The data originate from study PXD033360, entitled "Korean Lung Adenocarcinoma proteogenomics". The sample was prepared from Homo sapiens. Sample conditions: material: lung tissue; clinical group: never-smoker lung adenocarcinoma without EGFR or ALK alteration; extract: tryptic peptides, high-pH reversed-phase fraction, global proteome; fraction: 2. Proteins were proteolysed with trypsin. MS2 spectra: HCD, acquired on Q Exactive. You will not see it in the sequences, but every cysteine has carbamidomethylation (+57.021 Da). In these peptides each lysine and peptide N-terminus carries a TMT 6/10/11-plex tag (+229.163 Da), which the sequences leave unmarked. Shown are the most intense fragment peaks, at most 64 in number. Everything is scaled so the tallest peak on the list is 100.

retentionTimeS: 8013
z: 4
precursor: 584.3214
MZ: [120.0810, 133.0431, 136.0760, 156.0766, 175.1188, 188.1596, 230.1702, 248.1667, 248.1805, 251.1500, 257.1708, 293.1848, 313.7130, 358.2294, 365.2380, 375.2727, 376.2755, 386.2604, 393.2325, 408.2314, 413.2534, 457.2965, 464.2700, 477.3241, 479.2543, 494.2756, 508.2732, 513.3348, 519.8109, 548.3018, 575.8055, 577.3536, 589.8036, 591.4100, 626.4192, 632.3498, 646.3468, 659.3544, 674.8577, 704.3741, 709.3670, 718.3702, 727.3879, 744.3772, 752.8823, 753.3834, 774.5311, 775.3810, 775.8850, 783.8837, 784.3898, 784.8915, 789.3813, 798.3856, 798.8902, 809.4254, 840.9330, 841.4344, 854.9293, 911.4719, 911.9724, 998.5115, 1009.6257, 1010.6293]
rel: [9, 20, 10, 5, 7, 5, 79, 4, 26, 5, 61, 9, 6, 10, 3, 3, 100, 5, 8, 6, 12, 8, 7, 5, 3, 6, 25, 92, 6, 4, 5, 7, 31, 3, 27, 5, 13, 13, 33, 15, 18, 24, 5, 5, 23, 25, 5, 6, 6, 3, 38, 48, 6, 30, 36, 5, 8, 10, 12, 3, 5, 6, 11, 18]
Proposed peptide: QVSDRAEYLGSCLLHK (confidence 99%)
Elemental formula: C96[13C]8H170N26[15N]2O30S; Precursor error: -0.1 ppm; Explained intensity: 64%; Neutral mass: 2333.256 Da; Residues whose order the peaks leave open: S3-D4, A6-E7
Fragment assignments:
C(cam) immonium: 133.0431
Y immonium: 136.0760
cleaved tag: 230.1702
int LH: 251.1500
y2(2+): 257.1708
y3(2+): 313.7130
b1: 358.2294
y1: 376.2755
b5(2+): 408.2314
b2: 457.2965
b7(2+): 508.2732
y2: 513.3348
b8(2+): 589.8036
y3: 626.4192
b9(2+): 646.3468
b4: 659.3544
b10(2+): 674.8577
b11-H2O(2+): 709.3670
b11(2+): 718.3702
b12-H2O(2+): 789.3813
b12(2+): 798.3856
b12(2+) isotope: 798.8902
b13(2+): 854.9293
b14(2+): 911.4719
b14(2+) isotope: 911.9724
b7-NH3: 998.5115